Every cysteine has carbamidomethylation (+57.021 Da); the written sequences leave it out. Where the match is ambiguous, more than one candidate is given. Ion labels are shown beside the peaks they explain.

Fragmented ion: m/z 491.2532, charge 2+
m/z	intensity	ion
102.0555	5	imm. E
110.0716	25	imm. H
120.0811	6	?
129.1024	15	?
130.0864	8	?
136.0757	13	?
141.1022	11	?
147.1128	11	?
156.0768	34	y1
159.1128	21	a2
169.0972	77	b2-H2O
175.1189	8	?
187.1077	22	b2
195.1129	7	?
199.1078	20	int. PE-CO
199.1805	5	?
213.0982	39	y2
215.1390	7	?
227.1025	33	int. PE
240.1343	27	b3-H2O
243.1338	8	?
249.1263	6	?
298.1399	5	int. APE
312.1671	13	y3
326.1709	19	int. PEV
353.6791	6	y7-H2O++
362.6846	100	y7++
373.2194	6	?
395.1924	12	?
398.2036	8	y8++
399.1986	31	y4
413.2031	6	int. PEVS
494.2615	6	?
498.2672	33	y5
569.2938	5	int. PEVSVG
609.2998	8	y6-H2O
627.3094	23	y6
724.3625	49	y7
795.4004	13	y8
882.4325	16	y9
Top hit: VSAPEVSVGH, 0.99
Modified residues: none
Elemental formula: C42H68N12O15
From protein: Neuroblast differentiation-associated protein AHNAK (AHNAK, Q09666)
Residues: 331-340
Observed mass: 980.492 Da
Order taken from the database: none

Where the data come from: The specimen is from Homo sapiens. The sample: material: saliva; clinical group: healthy; fraction: 6. Fragmented by HCD.